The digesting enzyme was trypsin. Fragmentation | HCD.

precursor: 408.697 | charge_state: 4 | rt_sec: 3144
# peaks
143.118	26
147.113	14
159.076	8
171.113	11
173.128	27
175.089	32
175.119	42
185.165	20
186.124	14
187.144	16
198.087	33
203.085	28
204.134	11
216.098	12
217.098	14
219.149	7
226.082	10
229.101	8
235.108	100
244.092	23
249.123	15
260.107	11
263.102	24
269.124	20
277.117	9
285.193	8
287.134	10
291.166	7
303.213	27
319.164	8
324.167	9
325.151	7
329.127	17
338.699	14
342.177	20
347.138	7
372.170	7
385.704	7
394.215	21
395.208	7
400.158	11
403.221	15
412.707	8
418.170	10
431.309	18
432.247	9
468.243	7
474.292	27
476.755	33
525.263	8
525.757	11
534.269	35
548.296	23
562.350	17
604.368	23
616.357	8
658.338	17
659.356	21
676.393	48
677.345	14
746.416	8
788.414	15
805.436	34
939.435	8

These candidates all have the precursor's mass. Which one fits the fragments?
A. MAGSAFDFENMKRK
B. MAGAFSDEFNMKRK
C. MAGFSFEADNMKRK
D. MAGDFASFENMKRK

(A)
Match counts for b and y ions: 13 for A, 10 for B, 8 for C and 11 for D.

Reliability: almost certain
Ions assigned: 147.113 is y1, 175.089 is a2, 198.087 is internal-AGS-18, 203.085 is b2, 216.098 is internal-AGS, 260.107 is b3, 287.134 is internal-AGSA, 303.213 is y2, 329.127 is b4-18, 338.699 is y5^2, 347.138 is b4, 394.215 is y6-18^2, 403.221 is y6^2, 431.309 is y3, 468.243 is y7-17^2, 476.755 is y7^2, 525.263 is y8-18^2, 525.757 is y8-17^2, 534.269 is y8^2, 562.350 is y4, 676.393 is y5, 788.414 is y6-17, 805.436 is y6